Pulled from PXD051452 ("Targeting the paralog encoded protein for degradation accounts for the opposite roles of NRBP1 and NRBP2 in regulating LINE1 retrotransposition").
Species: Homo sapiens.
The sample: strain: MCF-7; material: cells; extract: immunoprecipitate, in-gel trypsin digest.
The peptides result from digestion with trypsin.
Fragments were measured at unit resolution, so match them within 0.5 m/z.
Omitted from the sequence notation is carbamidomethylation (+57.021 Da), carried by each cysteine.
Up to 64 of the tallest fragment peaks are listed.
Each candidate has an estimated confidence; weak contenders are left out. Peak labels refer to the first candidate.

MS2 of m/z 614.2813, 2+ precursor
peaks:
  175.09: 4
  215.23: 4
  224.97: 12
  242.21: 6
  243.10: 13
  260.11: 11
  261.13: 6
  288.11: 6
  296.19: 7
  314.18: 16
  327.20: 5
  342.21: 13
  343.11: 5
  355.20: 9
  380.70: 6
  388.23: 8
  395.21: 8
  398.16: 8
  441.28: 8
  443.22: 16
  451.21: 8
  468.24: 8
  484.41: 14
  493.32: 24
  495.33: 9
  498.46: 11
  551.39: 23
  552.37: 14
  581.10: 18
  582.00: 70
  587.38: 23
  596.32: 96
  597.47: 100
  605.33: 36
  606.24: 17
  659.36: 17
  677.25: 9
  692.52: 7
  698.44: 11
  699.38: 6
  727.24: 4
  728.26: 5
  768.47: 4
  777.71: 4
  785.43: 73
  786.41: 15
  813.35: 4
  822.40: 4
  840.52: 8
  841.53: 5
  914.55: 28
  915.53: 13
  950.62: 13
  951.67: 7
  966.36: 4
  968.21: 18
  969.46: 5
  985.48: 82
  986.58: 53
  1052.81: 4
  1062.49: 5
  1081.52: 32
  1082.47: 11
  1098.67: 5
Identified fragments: 260.11: y2 +IK, 388.23: y3 +Q, 551.39: y4 +Y, 698.44: y5 +M[+15.9949], 785.43: y6 +S, 914.55: y7 +E, 985.48: y8 +A, 493.32: y8^2+, 243.10: b2 +[+42.0106]-AE, 314.18: b3 +A, 443.22: b4 +E, 677.25: b6 +SM[+15.9949], 1081.52: b9 +YQI, 242.21: y2-H2O, 768.47: y6-NH3, 484.41: y8-H2O^2+, 296.19: b3-H2O, 659.36: b6-H2O, 822.40: b7-H2O, 215.23: a2, 605.33: p-H2O^2+, 699.38: y5 isotope, 786.41: y6 isotope, 915.53: y7 isotope, 986.58: y8 isotope, 1082.47: b9 isotope
ID: [+42.0106]-AEAESM[+15.9949]YQIK
Confidence: 70%
Other possibilities: none of these (30%)
Precursor neutral mass: 1226.548 Da